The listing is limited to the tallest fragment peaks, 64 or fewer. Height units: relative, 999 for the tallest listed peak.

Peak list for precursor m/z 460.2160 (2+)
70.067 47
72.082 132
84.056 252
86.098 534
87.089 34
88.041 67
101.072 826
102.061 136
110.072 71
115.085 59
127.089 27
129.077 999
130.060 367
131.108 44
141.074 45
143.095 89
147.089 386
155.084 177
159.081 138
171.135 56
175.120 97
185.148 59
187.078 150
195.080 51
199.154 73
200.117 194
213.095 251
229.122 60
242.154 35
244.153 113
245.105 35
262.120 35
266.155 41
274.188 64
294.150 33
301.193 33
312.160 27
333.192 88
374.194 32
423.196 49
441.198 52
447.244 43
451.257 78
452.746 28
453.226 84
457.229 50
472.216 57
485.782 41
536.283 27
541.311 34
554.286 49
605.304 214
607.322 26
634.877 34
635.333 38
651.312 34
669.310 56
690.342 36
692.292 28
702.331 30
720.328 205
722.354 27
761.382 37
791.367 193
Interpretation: GAADGTNWK 99%
Elemental formula: C39H58N12O14
Backbone bonds with an ion: 4 of 8
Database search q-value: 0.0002
Taxon: Escherichia coli
Residues the ladder does not order: G1-A2, G5-N7, W8-K9
Identified fragments: 101.072 is a2 | 605.304 is y5 | 720.328 is y6 | 791.367 is y7 | 333.192 is y2 | 423.196 is y8-NH3^2+ | 294.150 is y5-H2O^2+

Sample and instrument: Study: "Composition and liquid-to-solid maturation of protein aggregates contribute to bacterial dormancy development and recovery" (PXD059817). The origin of the sample is Escherichia coli. The study examines how protein aggregation, especially of energy-related proteins, drives ATP depletion and dormancy in Escherichia coli, and how aggregates mature from liquid-like condensates to solid aggregates during the transition from persister to viable-but-nonculturable state. Insoluble protein aggregates were isolated from cultures and analysed by proteomics; only one run is deposited. Recorded for this sample: material: cells; extract: insoluble protein aggregates (detergent-washed pellet). Protein cleavage by trypsin. MS used: Q Exactive HF.